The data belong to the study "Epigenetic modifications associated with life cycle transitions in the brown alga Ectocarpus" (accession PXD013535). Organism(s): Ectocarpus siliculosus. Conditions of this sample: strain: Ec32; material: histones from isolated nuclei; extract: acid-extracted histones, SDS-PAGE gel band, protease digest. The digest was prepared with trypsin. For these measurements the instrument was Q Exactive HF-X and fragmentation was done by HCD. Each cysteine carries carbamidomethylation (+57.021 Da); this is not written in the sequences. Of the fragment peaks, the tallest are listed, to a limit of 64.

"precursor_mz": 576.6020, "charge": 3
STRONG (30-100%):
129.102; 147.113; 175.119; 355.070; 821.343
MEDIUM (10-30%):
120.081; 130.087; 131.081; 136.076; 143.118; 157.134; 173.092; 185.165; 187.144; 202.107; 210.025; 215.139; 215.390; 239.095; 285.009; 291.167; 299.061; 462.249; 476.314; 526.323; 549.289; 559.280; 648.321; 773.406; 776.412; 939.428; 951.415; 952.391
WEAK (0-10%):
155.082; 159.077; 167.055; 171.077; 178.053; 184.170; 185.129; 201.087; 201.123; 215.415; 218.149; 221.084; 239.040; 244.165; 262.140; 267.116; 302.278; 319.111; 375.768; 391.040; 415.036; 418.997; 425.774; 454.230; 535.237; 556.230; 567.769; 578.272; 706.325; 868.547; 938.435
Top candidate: RGTFDEDMKLEDGSK (99%)
Formula: C71H114N20O28S; Mass error: +0.6 ppm; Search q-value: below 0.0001; Protein match: Enoyl-(Acyl carrier protein) reductase (Esi_0036_0144, D8LLF7); Residues: 112-126; Taxon: Ectocarpus siliculosus; Observed mass: 1726.784 Da
Peak annotations:
147.113  y1
291.167  y3
535.237  y5
648.321  y6
776.412  y7
454.230  y8^2
462.249  b4
706.325  b6
821.343  b7
952.391  b8
129.102  y1-H2O
130.087  y1-NH3
120.081  imm. F